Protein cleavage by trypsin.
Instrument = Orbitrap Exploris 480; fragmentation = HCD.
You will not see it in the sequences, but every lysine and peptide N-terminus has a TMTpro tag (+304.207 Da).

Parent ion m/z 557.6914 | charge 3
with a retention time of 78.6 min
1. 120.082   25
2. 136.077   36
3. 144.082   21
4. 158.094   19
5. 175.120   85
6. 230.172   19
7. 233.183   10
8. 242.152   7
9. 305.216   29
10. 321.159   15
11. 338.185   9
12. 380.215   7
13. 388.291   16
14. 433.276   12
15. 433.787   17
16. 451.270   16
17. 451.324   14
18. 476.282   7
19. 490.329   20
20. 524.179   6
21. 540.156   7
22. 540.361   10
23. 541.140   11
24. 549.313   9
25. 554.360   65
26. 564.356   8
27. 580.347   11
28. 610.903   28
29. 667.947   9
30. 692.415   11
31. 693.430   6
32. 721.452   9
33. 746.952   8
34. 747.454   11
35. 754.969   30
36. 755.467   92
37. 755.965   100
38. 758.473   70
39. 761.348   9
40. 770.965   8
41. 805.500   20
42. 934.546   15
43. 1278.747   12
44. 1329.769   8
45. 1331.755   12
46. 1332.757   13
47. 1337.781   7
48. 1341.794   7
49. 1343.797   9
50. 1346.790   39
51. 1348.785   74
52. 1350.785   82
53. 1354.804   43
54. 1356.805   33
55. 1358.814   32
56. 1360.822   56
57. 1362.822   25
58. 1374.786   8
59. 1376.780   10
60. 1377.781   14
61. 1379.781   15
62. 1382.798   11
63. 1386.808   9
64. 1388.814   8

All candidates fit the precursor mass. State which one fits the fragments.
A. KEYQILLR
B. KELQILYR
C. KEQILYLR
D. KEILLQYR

Select B (KELQILYR).

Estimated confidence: confident, 99%
Peaks accounted for:
mz,ion
175.120,y1
338.185,y2
451.270,y3
564.356,y4
692.415,y5
805.500,y6
934.546,y7
433.787,b2(2+)
490.329,b3(2+)
554.360,b4(2+)
610.903,b5(2+)
158.094,y1-NH3
321.159,y2-NH3
136.077,imm. Y
305.216,tag ion